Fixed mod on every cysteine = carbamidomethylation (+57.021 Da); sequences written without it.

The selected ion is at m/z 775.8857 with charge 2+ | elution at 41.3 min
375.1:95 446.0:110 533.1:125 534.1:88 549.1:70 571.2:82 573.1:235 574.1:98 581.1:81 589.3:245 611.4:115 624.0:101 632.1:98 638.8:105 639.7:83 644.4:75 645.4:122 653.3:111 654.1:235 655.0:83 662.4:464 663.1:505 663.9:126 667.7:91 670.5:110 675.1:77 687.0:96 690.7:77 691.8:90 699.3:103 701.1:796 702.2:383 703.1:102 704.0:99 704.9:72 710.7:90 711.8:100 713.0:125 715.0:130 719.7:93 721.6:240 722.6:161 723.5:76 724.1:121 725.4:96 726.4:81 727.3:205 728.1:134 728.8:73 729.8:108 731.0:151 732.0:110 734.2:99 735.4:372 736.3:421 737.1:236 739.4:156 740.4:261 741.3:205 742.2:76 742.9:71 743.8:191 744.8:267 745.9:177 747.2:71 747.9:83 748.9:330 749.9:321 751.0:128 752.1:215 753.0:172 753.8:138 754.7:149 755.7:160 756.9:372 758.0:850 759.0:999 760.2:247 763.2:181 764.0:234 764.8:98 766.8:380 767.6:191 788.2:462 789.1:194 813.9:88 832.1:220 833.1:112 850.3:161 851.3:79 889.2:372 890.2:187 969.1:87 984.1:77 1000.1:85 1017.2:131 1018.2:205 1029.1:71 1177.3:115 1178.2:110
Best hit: ILFCQTSPASAEAR [almost certain]
Elemental formula: C66H107N19O22S
Calculated mass: 1549.7559 Da
Precursor mass error: +0.6 ppm
Share of listed intensity explained: 26%
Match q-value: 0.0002
Residues the ladder does not order: P8-A9, E12-R14
Fragment matches: y3 +EAR = 375.1; y4 +A = 446.0; y5 +S = 533.1; y7 +PA = 701.1; y8 +S = 788.2; y9 +T = 889.2; y10 +Q = 1017.2; y11 +C = 1177.3; y11++ = 589.3; y12++ +F = 663.1; b6 = 763.2; b7 +S = 850.3; b9 +PA = 1018.2; precursor-H2O++ = 766.8; y7 iso1 = 702.2; y8 iso1 = 789.1; b7 iso1 = 851.3; y9 iso1 = 890.2

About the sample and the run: Proteolytic enzyme: trypsin. Method used for fragmentation: CID. Expect fragment mass errors of up to 0.5 m/z.